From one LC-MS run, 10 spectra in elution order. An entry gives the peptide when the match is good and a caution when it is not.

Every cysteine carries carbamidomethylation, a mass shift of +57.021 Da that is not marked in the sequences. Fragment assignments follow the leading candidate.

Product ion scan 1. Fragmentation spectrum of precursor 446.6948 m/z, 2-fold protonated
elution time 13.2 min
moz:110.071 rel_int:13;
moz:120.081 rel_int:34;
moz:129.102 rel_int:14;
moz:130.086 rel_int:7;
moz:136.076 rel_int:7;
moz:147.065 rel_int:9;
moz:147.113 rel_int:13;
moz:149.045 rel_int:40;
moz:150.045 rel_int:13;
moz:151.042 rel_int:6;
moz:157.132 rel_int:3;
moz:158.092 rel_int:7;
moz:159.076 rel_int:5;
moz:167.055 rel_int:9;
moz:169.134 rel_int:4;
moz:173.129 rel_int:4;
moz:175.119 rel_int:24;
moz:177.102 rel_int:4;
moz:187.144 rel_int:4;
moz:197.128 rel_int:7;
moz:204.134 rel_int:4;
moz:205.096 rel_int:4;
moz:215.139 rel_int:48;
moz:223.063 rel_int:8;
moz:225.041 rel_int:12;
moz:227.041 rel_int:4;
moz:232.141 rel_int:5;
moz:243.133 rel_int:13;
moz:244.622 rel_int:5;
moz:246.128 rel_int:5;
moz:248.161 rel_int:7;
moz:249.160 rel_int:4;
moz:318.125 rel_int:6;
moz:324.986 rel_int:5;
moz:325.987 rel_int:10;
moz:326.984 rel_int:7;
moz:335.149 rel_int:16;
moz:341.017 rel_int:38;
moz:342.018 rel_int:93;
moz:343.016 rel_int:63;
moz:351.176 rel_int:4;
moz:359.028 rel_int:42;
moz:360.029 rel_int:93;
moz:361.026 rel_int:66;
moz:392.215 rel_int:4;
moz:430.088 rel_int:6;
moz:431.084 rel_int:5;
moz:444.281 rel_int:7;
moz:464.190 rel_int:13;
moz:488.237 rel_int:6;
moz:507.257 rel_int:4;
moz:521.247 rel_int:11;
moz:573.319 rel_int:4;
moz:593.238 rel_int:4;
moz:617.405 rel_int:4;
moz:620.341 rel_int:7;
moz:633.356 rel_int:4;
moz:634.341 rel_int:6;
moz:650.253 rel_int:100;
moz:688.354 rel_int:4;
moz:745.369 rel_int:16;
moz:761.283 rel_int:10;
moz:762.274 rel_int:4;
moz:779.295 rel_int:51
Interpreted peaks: 158.092 y1-NH3 | 175.119 y1 | 215.139 a2 | 243.133 b2 | 318.125 y2-NH3 | 335.149 y2 | 650.253 y5 | 761.283 y6-H2O | 762.274 y6-NH3 | 779.295 y6
Suggested sequence: LEDEACR (probable, 90%)

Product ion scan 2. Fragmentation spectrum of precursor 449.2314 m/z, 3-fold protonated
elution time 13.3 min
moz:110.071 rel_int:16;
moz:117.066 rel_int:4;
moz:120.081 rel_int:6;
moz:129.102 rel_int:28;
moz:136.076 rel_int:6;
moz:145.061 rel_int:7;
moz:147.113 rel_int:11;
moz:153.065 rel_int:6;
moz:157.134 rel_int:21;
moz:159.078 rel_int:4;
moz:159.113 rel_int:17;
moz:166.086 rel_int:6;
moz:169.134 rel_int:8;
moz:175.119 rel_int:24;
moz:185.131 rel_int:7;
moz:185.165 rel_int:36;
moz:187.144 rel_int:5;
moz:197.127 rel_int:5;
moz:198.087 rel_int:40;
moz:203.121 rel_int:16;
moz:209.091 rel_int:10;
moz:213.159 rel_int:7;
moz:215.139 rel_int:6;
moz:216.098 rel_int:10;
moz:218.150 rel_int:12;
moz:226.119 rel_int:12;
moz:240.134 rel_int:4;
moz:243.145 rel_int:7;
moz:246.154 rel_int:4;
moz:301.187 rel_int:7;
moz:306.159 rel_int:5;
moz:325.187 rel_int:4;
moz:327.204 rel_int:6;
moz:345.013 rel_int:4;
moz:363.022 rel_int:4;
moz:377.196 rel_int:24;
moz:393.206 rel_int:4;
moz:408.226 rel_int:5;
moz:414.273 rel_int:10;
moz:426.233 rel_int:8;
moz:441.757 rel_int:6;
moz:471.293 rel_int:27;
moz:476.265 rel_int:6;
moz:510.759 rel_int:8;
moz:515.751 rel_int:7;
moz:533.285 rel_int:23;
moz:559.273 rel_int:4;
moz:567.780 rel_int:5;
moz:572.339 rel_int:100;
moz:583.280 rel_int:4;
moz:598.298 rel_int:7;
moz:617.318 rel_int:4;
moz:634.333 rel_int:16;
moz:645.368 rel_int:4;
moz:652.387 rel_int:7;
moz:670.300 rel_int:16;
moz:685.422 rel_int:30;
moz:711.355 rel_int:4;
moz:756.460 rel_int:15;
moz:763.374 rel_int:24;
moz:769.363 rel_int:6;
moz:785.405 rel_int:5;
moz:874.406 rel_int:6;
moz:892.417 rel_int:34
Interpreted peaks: 175.119 y1 | 187.144 a2 | 197.127 b2-H2O | 215.139 b2 | 785.405 b7
Suggested sequence: LTALEEQEKER (favoured, 75%)

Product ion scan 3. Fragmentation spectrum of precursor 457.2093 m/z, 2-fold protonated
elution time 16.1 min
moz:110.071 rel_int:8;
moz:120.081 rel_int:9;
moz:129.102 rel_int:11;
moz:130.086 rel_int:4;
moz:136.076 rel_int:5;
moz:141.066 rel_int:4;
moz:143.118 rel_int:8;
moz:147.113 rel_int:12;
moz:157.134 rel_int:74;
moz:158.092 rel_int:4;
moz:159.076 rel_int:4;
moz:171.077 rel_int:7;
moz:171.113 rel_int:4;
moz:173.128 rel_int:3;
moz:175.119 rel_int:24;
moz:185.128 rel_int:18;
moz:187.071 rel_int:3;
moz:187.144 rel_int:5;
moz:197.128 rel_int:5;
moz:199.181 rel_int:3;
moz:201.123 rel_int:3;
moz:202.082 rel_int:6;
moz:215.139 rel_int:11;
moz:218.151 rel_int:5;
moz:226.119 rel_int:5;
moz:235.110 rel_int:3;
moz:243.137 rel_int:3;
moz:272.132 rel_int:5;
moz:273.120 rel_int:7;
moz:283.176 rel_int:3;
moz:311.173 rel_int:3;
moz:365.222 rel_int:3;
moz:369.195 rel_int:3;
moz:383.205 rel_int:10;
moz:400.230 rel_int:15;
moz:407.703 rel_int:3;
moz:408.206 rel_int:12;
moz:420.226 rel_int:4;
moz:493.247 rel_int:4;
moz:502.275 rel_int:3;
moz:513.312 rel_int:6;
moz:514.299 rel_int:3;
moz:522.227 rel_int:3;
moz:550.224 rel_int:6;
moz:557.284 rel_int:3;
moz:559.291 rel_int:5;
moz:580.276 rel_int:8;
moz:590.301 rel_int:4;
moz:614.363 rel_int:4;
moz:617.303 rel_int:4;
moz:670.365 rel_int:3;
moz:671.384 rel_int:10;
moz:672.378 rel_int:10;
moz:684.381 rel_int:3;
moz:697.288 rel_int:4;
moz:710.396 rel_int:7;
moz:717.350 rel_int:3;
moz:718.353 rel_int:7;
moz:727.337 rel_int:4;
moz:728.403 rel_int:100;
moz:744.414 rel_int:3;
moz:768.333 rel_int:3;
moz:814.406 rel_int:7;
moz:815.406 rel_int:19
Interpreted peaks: 120.081 imm. F | 129.102 y1-H2O | 130.086 y1-NH3 | 147.113 y1 | 159.076 a2 | 187.071 b2 | 201.123 y2-NH3 | 218.151 y2 | 493.247 y5 | 580.276 y6 | 727.337 y7
Suggested sequence: ADFSGMSAK (probable, 90%)

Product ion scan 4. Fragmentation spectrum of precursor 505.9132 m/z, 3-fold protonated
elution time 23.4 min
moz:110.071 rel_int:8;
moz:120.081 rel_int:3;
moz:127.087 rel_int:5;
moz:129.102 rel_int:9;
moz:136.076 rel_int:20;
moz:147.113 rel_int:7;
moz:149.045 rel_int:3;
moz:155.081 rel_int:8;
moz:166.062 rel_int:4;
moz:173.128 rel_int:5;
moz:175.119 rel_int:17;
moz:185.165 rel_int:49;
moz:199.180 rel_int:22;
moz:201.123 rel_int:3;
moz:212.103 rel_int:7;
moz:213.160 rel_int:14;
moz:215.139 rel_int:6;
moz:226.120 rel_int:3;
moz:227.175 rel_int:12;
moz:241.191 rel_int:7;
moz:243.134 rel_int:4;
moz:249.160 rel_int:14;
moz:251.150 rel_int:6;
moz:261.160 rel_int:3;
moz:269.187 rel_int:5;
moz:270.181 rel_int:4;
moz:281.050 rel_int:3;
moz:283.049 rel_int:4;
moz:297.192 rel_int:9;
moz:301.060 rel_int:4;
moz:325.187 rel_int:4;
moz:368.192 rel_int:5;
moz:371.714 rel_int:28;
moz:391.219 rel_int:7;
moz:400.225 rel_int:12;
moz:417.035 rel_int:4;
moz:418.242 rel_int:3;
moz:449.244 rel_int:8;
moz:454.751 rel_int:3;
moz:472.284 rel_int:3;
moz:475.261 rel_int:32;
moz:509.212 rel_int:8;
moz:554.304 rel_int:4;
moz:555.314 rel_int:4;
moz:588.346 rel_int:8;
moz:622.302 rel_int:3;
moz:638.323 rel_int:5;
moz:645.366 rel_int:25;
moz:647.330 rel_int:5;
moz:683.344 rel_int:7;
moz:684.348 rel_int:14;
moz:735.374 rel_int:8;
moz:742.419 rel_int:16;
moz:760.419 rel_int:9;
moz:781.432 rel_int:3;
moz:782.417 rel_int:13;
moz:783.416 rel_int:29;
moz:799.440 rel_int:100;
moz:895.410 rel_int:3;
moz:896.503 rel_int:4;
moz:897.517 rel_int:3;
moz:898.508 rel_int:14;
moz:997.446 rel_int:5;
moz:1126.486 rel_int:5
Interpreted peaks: 129.102 y1-H2O | 136.076 imm. Y | 147.113 y1 | 249.160 a2 | 368.192 y6-H2O^2 | 735.374 y6-H2O | 997.446 y8 | 1126.486 y9
Suggested sequence: YLIEEDEDAYKK (probable, 90%)

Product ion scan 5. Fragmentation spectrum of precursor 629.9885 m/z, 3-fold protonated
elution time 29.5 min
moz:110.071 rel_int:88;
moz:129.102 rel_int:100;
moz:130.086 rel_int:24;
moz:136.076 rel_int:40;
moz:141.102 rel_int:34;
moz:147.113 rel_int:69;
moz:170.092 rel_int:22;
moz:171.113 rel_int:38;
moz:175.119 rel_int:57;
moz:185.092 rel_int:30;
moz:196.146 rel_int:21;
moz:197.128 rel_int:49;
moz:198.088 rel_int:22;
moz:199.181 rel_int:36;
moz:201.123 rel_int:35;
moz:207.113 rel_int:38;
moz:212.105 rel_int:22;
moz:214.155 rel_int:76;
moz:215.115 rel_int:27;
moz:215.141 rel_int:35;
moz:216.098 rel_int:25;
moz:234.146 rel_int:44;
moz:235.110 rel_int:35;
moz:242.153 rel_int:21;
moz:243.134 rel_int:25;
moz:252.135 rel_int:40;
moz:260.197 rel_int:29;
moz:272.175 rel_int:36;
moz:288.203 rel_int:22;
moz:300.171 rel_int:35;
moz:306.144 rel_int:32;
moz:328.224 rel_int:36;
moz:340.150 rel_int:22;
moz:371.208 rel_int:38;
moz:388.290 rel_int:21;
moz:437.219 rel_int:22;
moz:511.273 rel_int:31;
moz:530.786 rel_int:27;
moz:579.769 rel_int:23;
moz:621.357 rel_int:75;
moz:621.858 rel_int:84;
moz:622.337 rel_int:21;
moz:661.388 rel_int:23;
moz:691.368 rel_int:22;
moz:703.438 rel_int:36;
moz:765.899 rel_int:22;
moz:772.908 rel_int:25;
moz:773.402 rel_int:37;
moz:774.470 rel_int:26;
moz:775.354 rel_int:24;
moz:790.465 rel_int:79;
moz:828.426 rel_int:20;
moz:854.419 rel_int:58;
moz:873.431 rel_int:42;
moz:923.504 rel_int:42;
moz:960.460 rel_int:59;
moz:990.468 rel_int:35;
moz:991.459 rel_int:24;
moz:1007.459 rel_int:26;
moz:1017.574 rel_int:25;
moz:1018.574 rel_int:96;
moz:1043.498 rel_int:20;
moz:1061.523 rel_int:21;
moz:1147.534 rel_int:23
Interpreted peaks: 110.071 imm. H | 129.102 y1-H2O | 130.086 y1-NH3 | 136.076 imm. Y | 147.113 y1 | 198.088 b3-H2O | 216.098 b3 | 234.146 y2 | 661.388 y6 | 691.368 y12^2 | 772.908 y13^2 | 774.470 y7 | 828.426 y14-NH3^2
Suggested sequence: GGTQYDQNHLILNTVSK (probable, 90%)

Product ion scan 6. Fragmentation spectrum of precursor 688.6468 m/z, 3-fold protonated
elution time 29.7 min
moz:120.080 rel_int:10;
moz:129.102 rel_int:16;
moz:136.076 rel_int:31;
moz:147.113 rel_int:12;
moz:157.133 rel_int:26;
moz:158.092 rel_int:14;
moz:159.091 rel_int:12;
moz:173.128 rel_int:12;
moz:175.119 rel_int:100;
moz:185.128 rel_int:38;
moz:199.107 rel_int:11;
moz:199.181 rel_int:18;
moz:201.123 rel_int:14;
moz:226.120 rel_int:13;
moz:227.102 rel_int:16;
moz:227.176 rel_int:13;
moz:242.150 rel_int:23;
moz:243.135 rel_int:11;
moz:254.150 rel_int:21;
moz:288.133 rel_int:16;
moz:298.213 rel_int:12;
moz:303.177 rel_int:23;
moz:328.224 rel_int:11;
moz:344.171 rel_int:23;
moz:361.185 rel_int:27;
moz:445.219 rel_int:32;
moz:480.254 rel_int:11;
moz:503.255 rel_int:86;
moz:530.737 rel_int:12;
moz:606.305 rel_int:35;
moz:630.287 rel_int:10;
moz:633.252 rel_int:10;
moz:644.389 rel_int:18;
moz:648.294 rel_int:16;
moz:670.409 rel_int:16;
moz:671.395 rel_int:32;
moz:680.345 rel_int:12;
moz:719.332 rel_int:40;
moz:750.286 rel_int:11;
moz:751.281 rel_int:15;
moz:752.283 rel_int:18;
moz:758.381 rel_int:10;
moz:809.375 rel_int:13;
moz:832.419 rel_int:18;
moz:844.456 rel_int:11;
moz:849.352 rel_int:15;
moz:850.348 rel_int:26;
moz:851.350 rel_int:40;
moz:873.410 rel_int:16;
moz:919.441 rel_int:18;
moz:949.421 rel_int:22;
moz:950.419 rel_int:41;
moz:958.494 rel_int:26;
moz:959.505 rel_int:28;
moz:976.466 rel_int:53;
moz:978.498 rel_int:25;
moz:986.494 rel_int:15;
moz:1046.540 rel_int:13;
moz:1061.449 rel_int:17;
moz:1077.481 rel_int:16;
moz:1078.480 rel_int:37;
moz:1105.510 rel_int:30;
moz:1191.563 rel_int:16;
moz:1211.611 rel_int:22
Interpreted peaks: 136.076 imm. Y | 158.092 y1-NH3 | 175.119 y1 | 606.305 y9^2 | 630.287 y4 | 633.252 int(PEYQD) | 719.332 y11-NH3^2 | 758.381 y5 | 809.375 y12^2 | 873.410 y6 | 986.494 y7 | 1211.611 y9
Suggested sequence: YGPEYQDPQIDKEYYR (probable, 90%)
Likely interfering peptide: ASLEGSLAETENR [z=2] - 648.294 y5 | 832.419 y7 | 919.441 y8 | 976.466 y9 | 1105.510 y10

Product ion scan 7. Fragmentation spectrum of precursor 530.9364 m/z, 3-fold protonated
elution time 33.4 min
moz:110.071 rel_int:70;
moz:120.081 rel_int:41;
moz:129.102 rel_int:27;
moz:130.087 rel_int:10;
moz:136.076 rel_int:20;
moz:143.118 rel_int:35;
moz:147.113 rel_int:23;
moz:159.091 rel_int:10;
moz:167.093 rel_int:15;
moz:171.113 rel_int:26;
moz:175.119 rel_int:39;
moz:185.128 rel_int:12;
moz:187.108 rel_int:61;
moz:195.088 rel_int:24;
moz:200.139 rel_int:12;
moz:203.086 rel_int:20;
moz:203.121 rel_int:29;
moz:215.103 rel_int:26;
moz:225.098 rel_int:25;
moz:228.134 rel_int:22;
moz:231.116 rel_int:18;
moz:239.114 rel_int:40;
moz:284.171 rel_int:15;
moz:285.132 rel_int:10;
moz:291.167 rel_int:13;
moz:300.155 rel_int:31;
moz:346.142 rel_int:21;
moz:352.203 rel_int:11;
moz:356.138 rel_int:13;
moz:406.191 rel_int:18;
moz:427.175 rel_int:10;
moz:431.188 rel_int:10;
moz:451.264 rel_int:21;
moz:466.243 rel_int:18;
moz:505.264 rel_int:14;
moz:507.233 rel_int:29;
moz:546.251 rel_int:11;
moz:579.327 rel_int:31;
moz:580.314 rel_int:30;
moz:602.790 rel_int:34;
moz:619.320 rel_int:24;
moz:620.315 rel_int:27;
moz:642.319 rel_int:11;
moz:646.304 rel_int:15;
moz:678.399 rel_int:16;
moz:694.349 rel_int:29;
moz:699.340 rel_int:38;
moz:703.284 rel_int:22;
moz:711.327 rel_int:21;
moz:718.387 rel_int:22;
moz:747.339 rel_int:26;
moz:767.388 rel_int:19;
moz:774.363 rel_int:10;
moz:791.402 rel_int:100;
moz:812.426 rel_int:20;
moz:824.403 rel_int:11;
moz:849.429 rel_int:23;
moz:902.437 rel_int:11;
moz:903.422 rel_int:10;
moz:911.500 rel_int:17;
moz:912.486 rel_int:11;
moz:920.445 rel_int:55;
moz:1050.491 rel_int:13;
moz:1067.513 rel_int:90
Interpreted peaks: 120.081 imm. F | 175.119 y1 | 352.203 b4-H2O | 406.191 y3 | 507.233 y4 | 602.790 y10-NH3^2 | 620.315 y5 | 711.327 b7 | 767.388 y6 | 824.403 b8
Suggested sequence: SGKPEPDIFLTCAR (probable, 90%)
Likely interfering peptide: VAMSHFEPNEYIR [z=3] - 171.113 b2 | 451.264 y3 | 694.349 y5 | 791.402 y6 | 920.445 y7 | 1067.513 y8

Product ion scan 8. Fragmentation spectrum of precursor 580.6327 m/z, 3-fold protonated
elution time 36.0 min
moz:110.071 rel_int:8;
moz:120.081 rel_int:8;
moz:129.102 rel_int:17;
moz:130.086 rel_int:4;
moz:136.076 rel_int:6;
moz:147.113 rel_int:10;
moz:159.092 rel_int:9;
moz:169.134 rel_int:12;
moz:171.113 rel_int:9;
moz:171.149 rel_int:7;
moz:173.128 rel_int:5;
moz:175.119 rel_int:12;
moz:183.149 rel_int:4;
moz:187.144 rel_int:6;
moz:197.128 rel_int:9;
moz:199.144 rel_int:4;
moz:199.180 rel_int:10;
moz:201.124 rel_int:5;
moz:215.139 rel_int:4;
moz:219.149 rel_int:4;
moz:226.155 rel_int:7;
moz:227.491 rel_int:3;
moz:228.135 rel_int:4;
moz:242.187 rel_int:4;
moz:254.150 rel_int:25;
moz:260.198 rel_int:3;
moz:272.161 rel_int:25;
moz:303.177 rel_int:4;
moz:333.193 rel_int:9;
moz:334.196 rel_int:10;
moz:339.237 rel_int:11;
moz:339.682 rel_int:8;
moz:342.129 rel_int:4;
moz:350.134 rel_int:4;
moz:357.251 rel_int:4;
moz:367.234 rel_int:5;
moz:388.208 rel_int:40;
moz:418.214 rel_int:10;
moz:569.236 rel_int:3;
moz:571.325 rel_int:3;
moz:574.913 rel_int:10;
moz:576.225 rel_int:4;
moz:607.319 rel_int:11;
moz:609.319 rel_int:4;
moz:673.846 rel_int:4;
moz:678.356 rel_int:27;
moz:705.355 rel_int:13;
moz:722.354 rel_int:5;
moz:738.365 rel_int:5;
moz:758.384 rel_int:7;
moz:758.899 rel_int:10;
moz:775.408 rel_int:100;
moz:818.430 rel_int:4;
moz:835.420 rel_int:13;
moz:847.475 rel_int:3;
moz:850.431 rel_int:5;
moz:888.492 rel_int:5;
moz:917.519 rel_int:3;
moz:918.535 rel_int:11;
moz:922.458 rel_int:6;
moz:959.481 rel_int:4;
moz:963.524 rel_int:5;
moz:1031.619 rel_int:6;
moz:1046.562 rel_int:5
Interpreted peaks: 129.102 y1-H2O | 130.086 y1-NH3 | 136.076 imm. Y | 147.113 y1 | 171.113 b2 | 228.135 b3 | 242.187 y2-H2O | 260.198 y2 | 418.214 y7^2 | 609.319 y5 | 705.355 b7 | 738.365 y6 | 818.430 b8 | 835.420 y7 | 922.458 y8
Suggested sequence: LGGKDYALSPEDYALK (secure, 99%)

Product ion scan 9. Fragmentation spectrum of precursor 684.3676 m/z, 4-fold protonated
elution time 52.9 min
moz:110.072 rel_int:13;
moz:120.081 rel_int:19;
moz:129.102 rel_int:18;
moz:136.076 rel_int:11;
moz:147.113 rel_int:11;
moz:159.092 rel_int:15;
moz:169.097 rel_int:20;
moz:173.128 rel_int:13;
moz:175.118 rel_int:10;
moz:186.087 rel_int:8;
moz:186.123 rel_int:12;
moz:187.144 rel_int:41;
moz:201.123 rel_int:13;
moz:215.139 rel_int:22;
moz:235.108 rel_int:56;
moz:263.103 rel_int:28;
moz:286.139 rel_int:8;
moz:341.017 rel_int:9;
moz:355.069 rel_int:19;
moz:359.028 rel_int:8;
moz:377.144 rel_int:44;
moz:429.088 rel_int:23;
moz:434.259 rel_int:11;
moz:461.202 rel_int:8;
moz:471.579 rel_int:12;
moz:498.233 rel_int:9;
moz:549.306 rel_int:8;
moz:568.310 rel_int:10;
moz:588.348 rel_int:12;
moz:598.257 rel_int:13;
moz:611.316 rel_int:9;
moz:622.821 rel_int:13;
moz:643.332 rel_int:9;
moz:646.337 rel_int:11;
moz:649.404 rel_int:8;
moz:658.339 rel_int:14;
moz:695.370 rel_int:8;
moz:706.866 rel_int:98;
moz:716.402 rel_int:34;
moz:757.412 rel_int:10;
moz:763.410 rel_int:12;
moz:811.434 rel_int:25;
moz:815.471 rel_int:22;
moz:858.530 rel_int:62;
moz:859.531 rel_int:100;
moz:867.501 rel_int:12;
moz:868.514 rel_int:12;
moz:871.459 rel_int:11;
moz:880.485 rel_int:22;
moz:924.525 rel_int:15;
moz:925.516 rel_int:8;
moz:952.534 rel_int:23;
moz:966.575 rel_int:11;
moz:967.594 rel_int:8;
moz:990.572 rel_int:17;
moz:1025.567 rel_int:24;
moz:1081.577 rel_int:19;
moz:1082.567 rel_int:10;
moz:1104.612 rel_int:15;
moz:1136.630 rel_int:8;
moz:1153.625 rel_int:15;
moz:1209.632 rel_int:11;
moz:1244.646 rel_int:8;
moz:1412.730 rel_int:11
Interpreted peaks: 110.072 imm. H | 136.076 imm. Y | 169.097 b2-NH3 | 175.118 y1 | 186.123 b2 | 286.139 int(LGD) | 461.202 int(PAYE) | 471.579 y13^3 | 588.348 y6 | 598.257 int(PAYEH) | 622.821 y11^2 | 658.339 y12^2 | 706.866 y13^2 | 716.402 y7 | 763.410 y14^2 | 815.471 y8 | 880.485 b10 | 952.534 y9 | 1081.577 y10 | 1209.632 b13 | 1244.646 y11 | 1412.730 y13
Suggested sequence: GKPAVAALGDLSELPAYEHVQAALASR (secure, 99%)

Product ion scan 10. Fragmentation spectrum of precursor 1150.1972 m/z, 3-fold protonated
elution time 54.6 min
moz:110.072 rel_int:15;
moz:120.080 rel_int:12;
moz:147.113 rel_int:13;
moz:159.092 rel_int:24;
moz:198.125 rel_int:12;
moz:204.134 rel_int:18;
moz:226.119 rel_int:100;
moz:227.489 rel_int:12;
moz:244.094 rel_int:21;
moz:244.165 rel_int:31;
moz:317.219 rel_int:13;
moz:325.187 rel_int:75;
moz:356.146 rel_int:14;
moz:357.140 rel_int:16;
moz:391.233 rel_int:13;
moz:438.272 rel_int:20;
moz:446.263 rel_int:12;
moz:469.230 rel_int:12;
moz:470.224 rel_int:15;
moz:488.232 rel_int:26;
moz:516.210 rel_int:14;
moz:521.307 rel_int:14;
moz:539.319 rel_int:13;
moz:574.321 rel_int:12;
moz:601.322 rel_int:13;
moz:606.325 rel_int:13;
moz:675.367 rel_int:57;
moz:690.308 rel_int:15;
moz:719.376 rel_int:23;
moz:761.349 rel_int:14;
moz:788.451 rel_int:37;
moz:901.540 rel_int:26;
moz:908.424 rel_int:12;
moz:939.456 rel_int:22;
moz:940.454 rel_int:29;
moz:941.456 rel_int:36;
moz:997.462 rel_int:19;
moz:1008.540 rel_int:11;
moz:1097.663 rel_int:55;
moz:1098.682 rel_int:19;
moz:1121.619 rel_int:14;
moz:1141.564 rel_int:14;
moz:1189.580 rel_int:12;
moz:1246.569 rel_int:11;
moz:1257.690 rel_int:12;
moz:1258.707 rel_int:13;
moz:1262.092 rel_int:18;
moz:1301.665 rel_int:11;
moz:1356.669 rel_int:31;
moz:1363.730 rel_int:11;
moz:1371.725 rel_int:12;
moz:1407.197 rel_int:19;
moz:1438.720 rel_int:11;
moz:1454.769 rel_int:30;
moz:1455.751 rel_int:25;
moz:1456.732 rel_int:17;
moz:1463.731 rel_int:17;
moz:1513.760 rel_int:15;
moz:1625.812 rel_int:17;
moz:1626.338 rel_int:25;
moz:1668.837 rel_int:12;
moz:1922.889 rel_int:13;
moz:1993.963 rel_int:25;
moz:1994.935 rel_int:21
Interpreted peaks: 120.080 imm. F | 147.113 y1 | 159.092 imm. W | 204.134 y2 | 317.219 y3 | 446.263 y4 | 488.232 int(FPGW) | 574.321 y5 | 675.367 y6 | 690.308 b7-H2O | 761.349 b8-H2O | 788.451 y7 | 901.540 y8 | 908.424 b9-H2O | 1097.663 y10 | 1257.690 y11 | 1262.092 y23^2 | 1371.725 y13 | 1513.760 y14-H2O | 1922.889 y18
Suggested sequence: ASSFESVAFPGWFIGSCSCGGCPVIITQELGK (probable, 90%)

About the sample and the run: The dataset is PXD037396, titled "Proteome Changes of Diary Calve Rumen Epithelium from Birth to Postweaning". The biological material was derived from Bos taurus. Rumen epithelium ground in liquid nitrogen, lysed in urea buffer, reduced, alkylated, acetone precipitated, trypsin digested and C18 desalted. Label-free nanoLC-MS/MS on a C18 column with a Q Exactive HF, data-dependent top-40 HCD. Protein cleavage by trypsin. Instrument used: Q Exactive HF. Fragmentation used: HCD.